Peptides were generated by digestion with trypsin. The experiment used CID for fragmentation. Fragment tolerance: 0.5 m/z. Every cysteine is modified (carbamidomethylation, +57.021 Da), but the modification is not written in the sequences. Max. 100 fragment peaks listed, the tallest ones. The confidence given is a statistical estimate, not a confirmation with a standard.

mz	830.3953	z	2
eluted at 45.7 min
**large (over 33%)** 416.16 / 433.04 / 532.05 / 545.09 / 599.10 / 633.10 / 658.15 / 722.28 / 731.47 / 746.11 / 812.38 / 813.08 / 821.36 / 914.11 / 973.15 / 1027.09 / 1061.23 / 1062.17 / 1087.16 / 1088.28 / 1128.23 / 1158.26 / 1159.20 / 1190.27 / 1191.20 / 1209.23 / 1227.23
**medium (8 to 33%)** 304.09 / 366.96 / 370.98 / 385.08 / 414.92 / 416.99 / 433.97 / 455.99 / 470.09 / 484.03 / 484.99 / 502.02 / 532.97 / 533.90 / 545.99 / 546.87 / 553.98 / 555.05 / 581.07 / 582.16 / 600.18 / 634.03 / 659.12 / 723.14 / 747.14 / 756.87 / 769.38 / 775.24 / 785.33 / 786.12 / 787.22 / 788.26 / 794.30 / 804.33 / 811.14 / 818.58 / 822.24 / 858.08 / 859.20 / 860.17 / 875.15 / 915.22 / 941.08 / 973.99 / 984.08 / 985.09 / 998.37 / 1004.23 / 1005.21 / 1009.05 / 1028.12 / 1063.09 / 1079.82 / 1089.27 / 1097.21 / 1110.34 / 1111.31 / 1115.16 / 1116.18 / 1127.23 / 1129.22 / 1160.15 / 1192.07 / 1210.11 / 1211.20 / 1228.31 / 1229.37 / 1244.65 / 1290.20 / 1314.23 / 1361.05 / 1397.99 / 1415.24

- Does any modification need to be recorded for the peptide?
  No modification to report.

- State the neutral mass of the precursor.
  Subtract 1.00728 from the m/z and multiply the result by 2: 1658.776 Da.

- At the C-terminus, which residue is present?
  Arginine, i.e. R.

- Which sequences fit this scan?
  ESEGVANDAEIEGLAR
Probability: 99%
Other contenders: none found

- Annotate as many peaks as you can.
  416.16 is y4 | 484.03 is b5-18 | 502.02 is b5 | 545.09 is y5 | 545.99 is y5 13C | 555.05 is b6-18 | 658.15 is y6 | 722.28 is y14^2+ | 787.22 is y7 | 821.36 is precursor-18^2+ | 858.08 is y8 | 973.15 is y9 | 973.99 is y9 13C | 984.08 is b10-18 | 985.09 is b10-17 | 1087.16 is y10 | 1097.21 is b11-18 | 1115.16 is b11 | 1116.18 is b11 13C | 1158.26 is y11

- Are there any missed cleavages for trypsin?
  No, none.